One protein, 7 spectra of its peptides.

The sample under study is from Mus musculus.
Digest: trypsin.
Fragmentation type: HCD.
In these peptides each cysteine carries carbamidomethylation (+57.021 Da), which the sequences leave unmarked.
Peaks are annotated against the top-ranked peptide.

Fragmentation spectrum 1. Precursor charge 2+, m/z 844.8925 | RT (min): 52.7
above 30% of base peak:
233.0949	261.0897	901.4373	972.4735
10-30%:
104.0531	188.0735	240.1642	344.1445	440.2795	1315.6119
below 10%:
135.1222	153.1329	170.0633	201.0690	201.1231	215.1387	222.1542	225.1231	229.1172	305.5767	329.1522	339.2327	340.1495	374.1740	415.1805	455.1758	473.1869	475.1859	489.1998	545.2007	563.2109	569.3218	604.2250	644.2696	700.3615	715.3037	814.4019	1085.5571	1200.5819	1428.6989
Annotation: 261.09 b2; 233.09 a2; 972.47 y9; 901.44 y8; 344.14 internal-IDD; 240.16 y2; 440.28 y4; 104.05 immonium M; 1315.61 y12; 1085.56 y10; 604.23 b5; 569.32 y5; 1200.58 y11; 374.17 b3; 814.40 y7; 700.36 y6; 339.23 y3; 229.12 internal-ID; 415.18 internal-DDLA; 135.12 y1-18; 1428.70 y13; 153.13 y1; 489.20 b4; 201.12 internal-TV; 473.19 internal-EIDD; 222.15 y2-18
Best hit: MEIDDLASNMETVSK[+6.0201]
Reliability: confident
Competing matches: none

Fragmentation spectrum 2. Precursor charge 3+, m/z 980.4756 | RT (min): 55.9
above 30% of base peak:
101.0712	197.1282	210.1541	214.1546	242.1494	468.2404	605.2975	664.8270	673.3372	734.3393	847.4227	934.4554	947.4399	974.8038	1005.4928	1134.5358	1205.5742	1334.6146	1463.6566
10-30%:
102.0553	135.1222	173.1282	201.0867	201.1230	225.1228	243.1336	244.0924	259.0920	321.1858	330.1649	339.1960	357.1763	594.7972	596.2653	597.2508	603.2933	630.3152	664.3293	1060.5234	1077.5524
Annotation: 214.15 a2; 1005.49 y9; 934.46 y8; 605.30 y5; 1134.54 y10; 1205.57 y11; 210.15 y2; 242.15 b2; 734.34 y6; 1334.61 y12; 1463.66 y13; 673.34 b12-18^2+; 974.80 p-17^3+; 101.07 a1; 847.42 y7; 468.24 y4; 947.44 b8-17; 339.20 y3; 243.13 internal-EL; 135.12 y1-18; 630.32 b11-17^2+; 259.09 internal-EE; 201.12 internal-SL; 596.27 b5-18; 173.13 internal-SL-28; 330.16 internal-SEL; 594.80 b10-17^2+; 357.18 b3; 597.25 b5-17; 321.19 y3-18; 1060.52 b9-17; 244.09 internal-DQ; 201.09 internal-EA; 102.06 immonium E; 1077.55 b9; 225.12 b2-17; 603.29 y11^2+
Best hit: QIDQEK[+6.0201]SELQASLEEAEASLEHEEGK[+6.0201]
Reliability: confident
Competing matches: none

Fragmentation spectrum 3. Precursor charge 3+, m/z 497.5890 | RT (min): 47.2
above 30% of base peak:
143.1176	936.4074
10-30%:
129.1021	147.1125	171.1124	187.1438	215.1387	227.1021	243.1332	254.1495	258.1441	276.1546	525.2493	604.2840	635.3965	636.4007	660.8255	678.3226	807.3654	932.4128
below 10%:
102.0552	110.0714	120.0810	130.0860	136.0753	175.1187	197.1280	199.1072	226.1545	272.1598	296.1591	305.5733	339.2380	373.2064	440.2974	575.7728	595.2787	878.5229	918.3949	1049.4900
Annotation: 143.12 a2; 936.41 y7; 171.11 b2; 258.14 y2-18; 215.14 internal-TL; 604.28 y10^2+; 276.15 y2; 254.15 internal-LGT-18; 807.37 y6; 129.10 y1-18; 147.11 y1; 187.14 internal-TL-28; 678.32 y5; 660.83 y11^2+; 525.25 y8^2+; 243.13 internal-LE; 197.13 internal-TL-18; 272.16 internal-LGT; 130.09 y1-17; 1049.49 y8; 595.28 y10-18^2+; 575.77 y9^2+; 102.06 immonium E; 918.39 y7-18
Best hit: GLLGTLEEMRDEK
Reliability: confident
Competing matches: none

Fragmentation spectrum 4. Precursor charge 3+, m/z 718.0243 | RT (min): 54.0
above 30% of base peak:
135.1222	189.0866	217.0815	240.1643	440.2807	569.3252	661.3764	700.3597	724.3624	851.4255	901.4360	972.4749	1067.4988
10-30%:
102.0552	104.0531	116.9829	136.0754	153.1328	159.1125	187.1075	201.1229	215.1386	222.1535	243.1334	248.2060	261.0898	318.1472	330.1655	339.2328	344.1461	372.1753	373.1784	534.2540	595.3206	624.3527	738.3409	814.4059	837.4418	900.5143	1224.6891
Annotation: 1067.50 b9; 901.44 y8; 135.12 y1-18; 217.08 b2; 240.16 y2; 972.47 y9; 189.09 a2; 440.28 y4; 569.33 y5; 724.36 b6; 700.36 y6; 814.41 y7; 339.23 y3; 243.13 internal-EL; 248.21 internal-LK[+6.0201]; 187.11 internal-VS; 534.25 b9^2+; 201.12 internal-TV; 153.13 y1; 104.05 immonium M; 215.14 internal-EL-28; 595.32 b5; 159.11 internal-VS-28; 330.17 b3; 261.09 internal-ME; 837.44 b7; 222.15 y2-18; 344.15 internal-IDD; 102.06 immonium E
Best hit: SELK[+6.0201]MEIDDLASNMETVSK[+6.0201]
Reliability: confident
Competing matches: none

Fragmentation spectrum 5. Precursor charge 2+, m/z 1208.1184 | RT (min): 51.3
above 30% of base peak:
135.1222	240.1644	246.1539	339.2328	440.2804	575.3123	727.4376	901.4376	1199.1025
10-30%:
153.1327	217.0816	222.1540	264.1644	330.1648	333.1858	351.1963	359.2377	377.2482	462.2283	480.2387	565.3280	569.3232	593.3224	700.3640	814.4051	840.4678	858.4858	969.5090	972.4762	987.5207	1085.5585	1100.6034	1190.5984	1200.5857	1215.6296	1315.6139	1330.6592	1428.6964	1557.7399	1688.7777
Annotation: 135.12 y1-18; 240.16 y2; 440.28 y4; 246.15 b2-18; 1199.10 p-18^2+; 901.44 y8; 727.44 b6; 339.23 y3; 575.31 b5-18; 1200.59 y11; 840.47 b7-18; 1085.56 y10; 972.48 y9; 569.32 y5; 264.16 b2; 1315.61 y12; 593.32 b5; 987.52 b8; 480.24 b4; 858.49 b7; 462.23 b4-18; 1100.60 b9; 1688.78 y15; 153.13 y1; 700.36 y6; 377.25 internal-ELK[+6.0201]; 217.08 internal-SE; 222.15 y2-18; 330.16 internal-SEL; 1428.70 y13; 814.41 y7; 1557.74 y14; 565.33 a5; 1215.63 b10; 969.51 b8-18; 359.24 internal-ELK[+6.0201]-18; 1330.66 b11; 333.19 b3-18; 351.20 b3
Best hit: EK[+6.0201]SELK[+6.0201]MEIDDLASNMETVSK[+6.0201]
Reliability: fairly confident
Competing matches: none

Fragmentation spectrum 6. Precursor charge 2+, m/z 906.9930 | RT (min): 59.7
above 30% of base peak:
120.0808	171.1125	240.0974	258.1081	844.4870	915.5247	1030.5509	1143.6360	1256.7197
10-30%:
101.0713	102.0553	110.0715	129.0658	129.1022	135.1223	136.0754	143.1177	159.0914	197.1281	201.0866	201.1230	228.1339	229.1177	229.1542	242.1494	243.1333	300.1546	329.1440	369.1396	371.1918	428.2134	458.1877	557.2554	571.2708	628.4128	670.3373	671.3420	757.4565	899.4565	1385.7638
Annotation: 1030.55 y9; 1143.64 y10; 915.52 y8; 258.11 internal-EQ; 240.10 internal-EQ-18; 171.11 b2; 844.49 y7; 1256.72 y11; 143.12 a2; 201.09 internal-AE; 557.26 b5; 329.14 internal-AEQ; 300.15 b3; 242.15 internal-QL; 371.19 internal-QEL; 101.07 immonium Q; 458.19 internal-AEQE; 228.13 internal-VQ; 628.41 y5; 1385.76 y12; 201.12 internal-LD-28; 243.13 internal-EL; 229.12 internal-LD; 428.21 b4; 670.34 b6; 757.46 y6; 102.06 immonium E
Best hit: VAEQELLDASERVQLL
Reliability: fairly confident
Competing matches: none

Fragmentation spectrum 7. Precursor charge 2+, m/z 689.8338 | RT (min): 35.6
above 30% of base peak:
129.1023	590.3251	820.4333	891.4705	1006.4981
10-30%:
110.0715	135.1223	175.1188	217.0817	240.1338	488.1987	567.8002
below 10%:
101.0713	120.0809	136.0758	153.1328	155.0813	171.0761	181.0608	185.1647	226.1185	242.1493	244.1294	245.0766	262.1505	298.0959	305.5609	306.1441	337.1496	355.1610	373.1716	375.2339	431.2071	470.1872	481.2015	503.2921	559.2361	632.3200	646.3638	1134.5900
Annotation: 1006.50 y9; 891.47 y8; 590.33 y5; 820.43 y7; 567.80 y10^2+; 175.12 y1; 488.20 b4; 217.08 a2; 632.32 y11^2+; 373.17 b3; 559.24 b5; 244.13 internal-KD; 470.19 b4-18; 245.08 b2; 262.15 y2; 101.07 immonium Q; 355.16 b3-18; 242.15 internal-QL; 375.23 y3; 1134.59 y10; 503.29 y4
Best hit: DEKDAMVSQLSR
Reliability: confident
Competing matches: none

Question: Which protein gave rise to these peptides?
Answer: Myosin-4 (Myh4, Q5SX39).